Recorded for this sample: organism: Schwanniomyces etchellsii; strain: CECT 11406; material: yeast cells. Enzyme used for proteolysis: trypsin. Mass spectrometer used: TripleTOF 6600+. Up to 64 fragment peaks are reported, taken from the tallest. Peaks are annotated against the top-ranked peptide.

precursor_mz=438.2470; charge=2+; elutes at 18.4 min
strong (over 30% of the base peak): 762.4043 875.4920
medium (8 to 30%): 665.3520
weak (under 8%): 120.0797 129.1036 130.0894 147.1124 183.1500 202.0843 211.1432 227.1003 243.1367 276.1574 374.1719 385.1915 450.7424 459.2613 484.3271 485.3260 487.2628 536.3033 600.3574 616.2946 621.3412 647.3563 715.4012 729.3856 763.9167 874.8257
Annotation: [(147.1124, "y1+"), (276.1574, "y2+"), (536.3033, "y4+"), (665.3520, "y5+"), (762.4043, "y6+"), (211.1432, "b2+"), (487.2628, "b4+"), (729.3856, "b6+"), (129.1036, "y1-H2O+"), (183.1500, "a2+"), (459.2613, "a4+"), (875.4920, "prec+"), (243.1367, "int(IE)"), (374.1719, "int(PEF)"), (616.2946, "int(PEFIE)"), (120.0797, "imm. F")]
Best candidate: LPEFIEK, firm
Precursor mass error: -0.7 ppm
Intensity explained: 92%
Backbone bonds with an ion: 6 of 6
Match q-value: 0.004
Measured neutral mass: 874.479 Da
Residues the ladder does not order: none